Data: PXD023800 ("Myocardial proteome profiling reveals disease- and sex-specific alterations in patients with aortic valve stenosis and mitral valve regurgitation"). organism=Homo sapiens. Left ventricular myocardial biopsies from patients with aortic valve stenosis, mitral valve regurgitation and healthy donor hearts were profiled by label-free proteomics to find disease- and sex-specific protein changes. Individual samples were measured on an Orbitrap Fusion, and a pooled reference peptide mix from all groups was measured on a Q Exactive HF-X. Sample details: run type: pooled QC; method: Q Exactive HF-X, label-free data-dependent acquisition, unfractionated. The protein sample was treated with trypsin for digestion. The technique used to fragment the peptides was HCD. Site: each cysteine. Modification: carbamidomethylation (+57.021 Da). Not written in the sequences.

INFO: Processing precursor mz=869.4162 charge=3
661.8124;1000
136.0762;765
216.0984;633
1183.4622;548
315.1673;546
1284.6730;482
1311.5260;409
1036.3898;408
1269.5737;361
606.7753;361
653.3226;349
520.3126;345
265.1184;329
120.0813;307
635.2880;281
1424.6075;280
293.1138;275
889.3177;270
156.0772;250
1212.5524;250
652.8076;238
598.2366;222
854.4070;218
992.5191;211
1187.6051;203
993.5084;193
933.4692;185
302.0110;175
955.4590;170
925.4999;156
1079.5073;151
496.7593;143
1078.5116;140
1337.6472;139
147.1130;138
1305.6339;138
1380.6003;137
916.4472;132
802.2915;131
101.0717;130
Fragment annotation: 156.0772 is y1 +H | 854.4070 is y8 | 955.4590 is y9 +T | 1212.5524 is y11 +PC | 606.7753 is y11(2+) | 1269.5737 is y12 +G | 635.2880 is y12(2+) | 933.4692 is b8 | 1380.6003 is y13-NH3 | 916.4472 is b8-NH3 | 1078.5116 is b9-H2O | 1079.5073 is b9-NH3 | 101.0717 is a1 | 120.0813 is Imm-F | 136.0762 is Imm-Y
Proposed peptides:
1) QVFNTLTEYIQGPCTGNQQSLAH | 90%
Modifications: only the fixed ones
Theoretical neutral mass: 2605.2231 Da
Protein's organism: Homo sapiens
Measured neutral mass: 2605.227 Da
Cleavage: one end was not made by the enzyme
Residues whose order the peaks leave open: Q1-E8, Y9-Q11, P13-C14, G16-A22